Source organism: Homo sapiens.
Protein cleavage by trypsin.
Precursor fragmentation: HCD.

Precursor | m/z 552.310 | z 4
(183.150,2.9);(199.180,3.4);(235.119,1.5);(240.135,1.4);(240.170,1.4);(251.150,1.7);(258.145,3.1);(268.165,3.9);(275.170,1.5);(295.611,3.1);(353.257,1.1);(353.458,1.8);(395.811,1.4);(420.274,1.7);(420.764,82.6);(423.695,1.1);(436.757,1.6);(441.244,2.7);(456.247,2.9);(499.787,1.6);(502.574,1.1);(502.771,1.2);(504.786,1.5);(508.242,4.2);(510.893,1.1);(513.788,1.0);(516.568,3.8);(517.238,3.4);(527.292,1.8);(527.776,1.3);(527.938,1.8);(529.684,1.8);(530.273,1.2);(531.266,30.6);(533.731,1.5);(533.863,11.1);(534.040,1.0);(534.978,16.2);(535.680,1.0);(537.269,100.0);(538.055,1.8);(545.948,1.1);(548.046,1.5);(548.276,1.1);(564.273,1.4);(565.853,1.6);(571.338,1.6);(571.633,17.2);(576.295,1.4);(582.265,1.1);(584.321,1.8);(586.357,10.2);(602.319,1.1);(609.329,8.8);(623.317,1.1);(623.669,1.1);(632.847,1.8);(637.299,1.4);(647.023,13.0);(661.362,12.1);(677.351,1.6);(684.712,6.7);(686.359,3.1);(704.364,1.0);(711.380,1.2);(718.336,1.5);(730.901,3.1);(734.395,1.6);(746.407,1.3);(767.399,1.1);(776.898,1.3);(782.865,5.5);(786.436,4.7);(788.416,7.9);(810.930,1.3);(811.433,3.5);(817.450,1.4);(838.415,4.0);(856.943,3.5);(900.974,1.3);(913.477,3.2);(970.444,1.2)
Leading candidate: GPILLHDNARPHVAQ[+0.9840]PTLQK
Est. probability: 98%
Mods: deamidation on Q15 | Chemical formula: C98H160N30O28 | Calculated mass: 2205.2018 Da | Explained intensity: 25% | Bond coverage: 11 of 19 | Source protein: Histone-lysine N-methyltransferase SETMAR (SETMAR, Q53H47) | Protein positions: 582-601 | Neutral mass: 2205.211 Da | Residues the ladder does not order: N8-H12, A14-Q15, P16-L18, Q19-K20
Fragment annotation: y2 = 275.170 | y5 = 586.357 | y7 = 786.436 | y13++ = 730.901 | y14++ = 788.416 | y15++ = 856.943 | y15+++ = 571.633 | y16++ = 913.477 | y16+++ = 609.329 | y17+++ = 647.023 | y18+++ = 684.712 | y18++++ = 513.788 | y19++++ = 538.055 | b3 = 268.165 | b7 = 746.407 | b12++ = 661.362 | b12+++ = 441.244 | b15++ = 810.930 | y2-NH3 = 258.145 | y9-H2O++ = 502.771 | b11-NH3++ = 584.321 | b17-H2O++ = 900.974 | a3 = 240.170 | precursor-NH3++++ = 548.046